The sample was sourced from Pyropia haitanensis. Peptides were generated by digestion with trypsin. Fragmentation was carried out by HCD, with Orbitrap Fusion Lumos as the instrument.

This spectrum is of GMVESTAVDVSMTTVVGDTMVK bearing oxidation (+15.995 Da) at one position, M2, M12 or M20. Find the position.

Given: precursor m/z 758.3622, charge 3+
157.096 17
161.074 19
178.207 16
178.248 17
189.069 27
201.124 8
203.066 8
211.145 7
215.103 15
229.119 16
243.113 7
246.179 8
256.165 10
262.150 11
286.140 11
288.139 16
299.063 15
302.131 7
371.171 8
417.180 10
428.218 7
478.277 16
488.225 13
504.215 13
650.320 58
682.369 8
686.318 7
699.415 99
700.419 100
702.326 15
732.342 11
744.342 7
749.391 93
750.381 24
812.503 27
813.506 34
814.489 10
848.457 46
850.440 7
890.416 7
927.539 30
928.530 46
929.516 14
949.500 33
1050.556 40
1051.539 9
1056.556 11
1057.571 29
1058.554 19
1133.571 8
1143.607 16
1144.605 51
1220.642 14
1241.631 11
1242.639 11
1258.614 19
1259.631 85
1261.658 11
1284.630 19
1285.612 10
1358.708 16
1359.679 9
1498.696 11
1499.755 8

The modification resides on M12; written in full, GMVESTAVDVSM[Oxidation]TTVVGDTMVK. Take y6 at 650.320, y7 at 749.391 and y8 at 848.457: this evidence fits M12 and not M20. Looking at b2 at 189.069, b3 at 288.139 and y12 at 1284.630, the match is with M12, not with M2.

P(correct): 99%
Interpreted peaks:
y2	246.18
y4	478.28
y6	650.32
y7	749.39
y8	848.46
y9	949.50
y10	1050.56
y12	1284.63
y14	1498.70
b2	189.07
b3	288.14
b4	417.18
b5	504.22
a2	161.07
internal VVG	256.17
internal AVD	286.14